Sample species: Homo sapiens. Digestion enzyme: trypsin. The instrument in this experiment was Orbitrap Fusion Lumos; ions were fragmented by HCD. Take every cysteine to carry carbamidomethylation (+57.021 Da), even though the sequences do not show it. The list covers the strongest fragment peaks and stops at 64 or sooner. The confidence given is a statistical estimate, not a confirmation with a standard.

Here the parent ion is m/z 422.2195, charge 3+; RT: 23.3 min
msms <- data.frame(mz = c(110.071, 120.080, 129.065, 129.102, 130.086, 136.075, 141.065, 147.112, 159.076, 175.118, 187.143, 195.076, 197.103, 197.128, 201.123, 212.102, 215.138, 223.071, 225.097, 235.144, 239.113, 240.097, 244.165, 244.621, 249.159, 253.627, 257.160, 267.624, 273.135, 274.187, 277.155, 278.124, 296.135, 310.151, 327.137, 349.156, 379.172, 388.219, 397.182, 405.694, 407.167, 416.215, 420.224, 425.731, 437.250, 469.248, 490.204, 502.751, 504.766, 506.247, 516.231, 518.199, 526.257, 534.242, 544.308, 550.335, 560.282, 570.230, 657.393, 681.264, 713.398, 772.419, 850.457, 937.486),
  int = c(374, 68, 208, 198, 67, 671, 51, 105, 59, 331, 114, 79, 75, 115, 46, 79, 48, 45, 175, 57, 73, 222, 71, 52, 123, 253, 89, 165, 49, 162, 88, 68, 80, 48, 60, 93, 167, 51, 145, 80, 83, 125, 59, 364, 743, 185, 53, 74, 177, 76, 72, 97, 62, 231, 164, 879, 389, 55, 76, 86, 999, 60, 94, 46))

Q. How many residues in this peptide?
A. Number of residues: 10.

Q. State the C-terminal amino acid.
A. Arginine, i.e. R.

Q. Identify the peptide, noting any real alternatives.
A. QQASHYLYVR
Match confidence: confident

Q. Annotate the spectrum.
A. 713.398 y5, 550.335 y4, 437.250 y3, 136.075 Y immonium, 560.282 y9-NH3(2+), 110.071 H immonium, 425.731 y6(2+), 175.118 y1, 534.242 b5-H2O, 240.097 b2-NH3, 469.248 y7(2+), 504.766 y8(2+), 225.097 internal SH, 267.624 b5-H2O(2+), 274.187 y2, 397.182 b4-H2O, 416.215 precursor-H2O(3+), 249.159 internal YL-CO, 850.457 y6, 349.156 b6-H2O(2+), 257.160 y2-NH3, 277.155 internal YL, 296.135 internal ASH, 405.694 b7-H2O(2+), 197.103 internal SH-CO, 239.113 b2-H2O, 278.124 internal ASH-H2O, 420.224 y3-NH3, 159.076 internal AS, 141.065 internal AS-H2O, 310.151 b3-H2O, 937.486 y7

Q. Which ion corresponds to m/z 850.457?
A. Peak at m/z 850.457, assigned y6: the last 6 residues (HYLYVR), charge 1+.

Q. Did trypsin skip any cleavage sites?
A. Zero.

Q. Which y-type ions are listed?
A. y1, y2, y3, y4, y5, y6, y7 and y8.

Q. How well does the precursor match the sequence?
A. m/z (calc) = 422.2193; error = +0.5 ppm.